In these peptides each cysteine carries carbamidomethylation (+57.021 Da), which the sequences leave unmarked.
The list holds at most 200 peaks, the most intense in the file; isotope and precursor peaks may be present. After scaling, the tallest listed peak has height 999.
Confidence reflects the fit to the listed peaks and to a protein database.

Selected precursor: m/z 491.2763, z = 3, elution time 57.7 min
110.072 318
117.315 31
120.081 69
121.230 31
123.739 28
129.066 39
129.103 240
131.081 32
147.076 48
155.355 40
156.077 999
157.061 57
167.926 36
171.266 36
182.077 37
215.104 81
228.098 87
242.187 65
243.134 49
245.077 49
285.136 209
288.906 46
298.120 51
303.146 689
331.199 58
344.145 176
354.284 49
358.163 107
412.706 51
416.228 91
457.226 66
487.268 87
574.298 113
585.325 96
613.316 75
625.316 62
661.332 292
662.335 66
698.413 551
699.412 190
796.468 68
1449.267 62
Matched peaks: y1+ +H at 156.077, y2+ +F at 303.146, y3+ +I at 416.228, y4+ +A at 487.268, y5+ +S at 574.298, y6+ +S at 661.332, b2+ +LK at 242.187, b5+ +VDE at 585.325, b6+ +L at 698.413, y2-H2O+ at 285.136, int(VD) at 215.104, int(EL) at 243.134, int(DE) at 245.077, int(VDE) at 344.145, int(DEL) at 358.163, H immonium at 110.072, F immonium at 120.081, y6+ iso1 at 662.335, b6+ iso1 at 699.412
Rank 1: LKVDELISSAIFH
Confidence: 99%
Mods: none
Elemental formula: C68H110N16O20
Theoretical neutral mass: 1470.8082 Da
From protein: Interferon-induced protein with tetratricopeptide repeats 5 (IFIT5, Q13325)
Residues: 314-326
Order not shown by the fragments: L1-K2, V3-E5

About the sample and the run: Species: Homo sapiens. The spectra were recorded with HCD fragmentation.